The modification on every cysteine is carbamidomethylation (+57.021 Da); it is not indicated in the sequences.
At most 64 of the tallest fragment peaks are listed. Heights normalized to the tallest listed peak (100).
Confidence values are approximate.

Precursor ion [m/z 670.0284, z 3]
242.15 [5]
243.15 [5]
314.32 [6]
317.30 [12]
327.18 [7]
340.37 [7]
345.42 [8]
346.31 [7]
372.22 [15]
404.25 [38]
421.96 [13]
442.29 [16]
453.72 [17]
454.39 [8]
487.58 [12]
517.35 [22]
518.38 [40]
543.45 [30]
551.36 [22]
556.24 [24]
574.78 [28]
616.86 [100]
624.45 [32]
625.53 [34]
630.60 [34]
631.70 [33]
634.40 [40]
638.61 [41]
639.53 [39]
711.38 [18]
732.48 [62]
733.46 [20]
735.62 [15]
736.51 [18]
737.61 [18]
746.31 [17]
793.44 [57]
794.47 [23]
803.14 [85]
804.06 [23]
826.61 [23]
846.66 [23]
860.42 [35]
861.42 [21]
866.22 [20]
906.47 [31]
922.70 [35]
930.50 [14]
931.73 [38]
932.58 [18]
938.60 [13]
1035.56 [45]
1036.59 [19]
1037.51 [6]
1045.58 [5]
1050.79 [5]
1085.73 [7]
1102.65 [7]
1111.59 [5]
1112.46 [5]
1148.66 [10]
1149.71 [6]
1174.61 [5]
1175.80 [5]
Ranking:
* HGVQELEIELQSQLSK[+42.0106]K, probable
Molecular formula: C87H146N24O30
Intensity explained: 56%
Protein: Keratin, type I cytoskeletal 9 (KRT9, P35527)
Protein's organism: Homo sapiens
Peak assignments:
242.15 [5] unassigned
243.15 [5] unassigned
314.32 [6] unassigned
317.30 [12] y2
327.18 [7] unassigned
340.37 [7] unassigned
345.42 [8] unassigned
346.31 [7] unassigned
372.22 [15] unassigned
404.25 [38] y3
421.96 [13] unassigned
442.29 [16] unassigned
453.72 [17] b8^2
454.39 [8] unassigned
487.58 [12] y8^2
517.35 [22] y4
518.38 [40] b9^2
543.45 [30] unassigned
551.36 [22] b5
556.24 [24] unassigned
574.78 [28] b10^2
616.86 [100] unassigned
624.45 [32] y16^3
625.53 [34] unassigned
630.60 [34] unassigned
631.70 [33] unassigned
634.40 [40] unassigned
638.61 [41] b11^2
639.53 [39] unassigned
711.38 [18] unassigned
732.48 [62] y6
733.46 [20] y6+i
735.62 [15] unassigned
736.51 [18] unassigned
737.61 [18] b13-H2O^2
746.31 [17] b13^2
793.44 [57] b7
794.47 [23] b7+i
803.14 [85] b14^2
804.06 [23] unassigned
826.61 [23] unassigned
846.66 [23] b15^2
860.42 [35] y7
861.42 [21] y7+i
866.22 [20] unassigned
906.47 [31] b8
922.70 [35] b16-H2O^2
930.50 [14] unassigned
931.73 [38] b16^2
932.58 [18] unassigned
938.60 [13] unassigned
1035.56 [45] b9
1036.59 [19] b9+i
1037.51 [6] unassigned
1045.58 [5] unassigned
1050.79 [5] unassigned
1085.73 [7] unassigned
1102.65 [7] y9
1111.59 [5] unassigned
1112.46 [5] unassigned
1148.66 [10] b10
1149.71 [6] b10+i
1174.61 [5] unassigned
1175.80 [5] unassigned

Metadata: Species of origin: Arabidopsis thaliana. Enzymatic digestion was performed using trypsin. Note that the instrument was LTQ Orbitrap Velos. Expect fragment mass errors of up to 0.5 m/z.